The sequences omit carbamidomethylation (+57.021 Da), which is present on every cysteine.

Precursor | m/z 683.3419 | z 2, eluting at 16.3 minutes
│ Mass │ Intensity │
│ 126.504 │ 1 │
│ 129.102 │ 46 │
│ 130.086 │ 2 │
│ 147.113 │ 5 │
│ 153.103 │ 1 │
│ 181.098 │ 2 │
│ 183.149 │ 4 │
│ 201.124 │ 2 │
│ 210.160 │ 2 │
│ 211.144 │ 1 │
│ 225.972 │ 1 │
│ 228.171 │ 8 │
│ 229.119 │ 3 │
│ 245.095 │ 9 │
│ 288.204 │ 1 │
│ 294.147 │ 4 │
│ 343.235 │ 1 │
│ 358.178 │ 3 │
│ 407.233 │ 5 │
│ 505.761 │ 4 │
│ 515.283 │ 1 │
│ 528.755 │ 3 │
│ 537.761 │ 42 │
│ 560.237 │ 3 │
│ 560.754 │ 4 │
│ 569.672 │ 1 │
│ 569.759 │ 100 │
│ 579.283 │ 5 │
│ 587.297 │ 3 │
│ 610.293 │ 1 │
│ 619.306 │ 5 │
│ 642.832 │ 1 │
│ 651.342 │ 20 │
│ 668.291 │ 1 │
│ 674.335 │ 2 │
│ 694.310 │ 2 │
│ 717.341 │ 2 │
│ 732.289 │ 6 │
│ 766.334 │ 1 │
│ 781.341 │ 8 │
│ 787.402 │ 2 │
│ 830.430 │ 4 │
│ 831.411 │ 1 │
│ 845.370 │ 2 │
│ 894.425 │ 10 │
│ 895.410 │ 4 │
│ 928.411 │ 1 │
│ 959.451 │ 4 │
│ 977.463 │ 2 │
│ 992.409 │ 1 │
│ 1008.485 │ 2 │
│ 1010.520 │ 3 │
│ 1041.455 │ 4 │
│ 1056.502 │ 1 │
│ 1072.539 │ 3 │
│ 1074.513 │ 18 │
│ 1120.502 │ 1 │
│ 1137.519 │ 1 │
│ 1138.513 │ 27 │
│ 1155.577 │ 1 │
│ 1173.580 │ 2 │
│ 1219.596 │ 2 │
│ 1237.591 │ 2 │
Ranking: {"KVPM(ox)LSDGDLM(ox)K": "confident, 99%"}
Chemical formula: C57H100N14O20S2; Calculated monoisotopic mass: 1364.6680 Da; Error: +0.9 ppm; Explained intensity: 87%; Bond coverage: 10 of 11; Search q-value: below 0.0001; Organism: Scophthalmus maximus
Identified fragments:
- 129.102: y1-H2O
- 130.086: y1-NH3
- 147.113: y1
- 201.124: int(LS)
- 210.160: b2-H2O
- 211.144: b2-NH3
- 228.171: b2
- 229.119: int(DL)
- 245.095: int(PM(ox))
- 294.147: y2
- 343.235: y3-CH4SO
- 358.178: int(PM(ox)L)
- 407.233: y3
- 515.283: y5-CH4SO
- 537.761: y10-CH4SO^2
- 560.237: int(PM(ox)LSD)
- 560.754: y10-H2O^2
- 569.759: y10^2
- 579.283: y5
- 610.293: b11^2
- 651.342: precursor-CH4SO^2
- 674.335: precursor-H2O^2
- 694.310: y6
- 717.341: y7-CH4SO
- 781.341: y7
- 787.402: b7
- 830.430: y8-CH4SO
- 894.425: y8
- 959.451: b9
- 977.463: y9-CH4SO
- 1041.455: y9
- 1072.539: b10
- 1074.513: y10-CH4SO
- 1120.502: y10-H2O
- 1138.513: y10
- 1155.577: b11-CH4SO
- 1173.580: y11-CH4SO
- 1237.591: y11

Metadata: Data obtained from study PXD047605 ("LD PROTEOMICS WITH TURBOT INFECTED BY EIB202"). Origin (species): Scophthalmus maximus. Proteolysis was carried out with trypsin. Acquired on Q Exactive HF with HCD.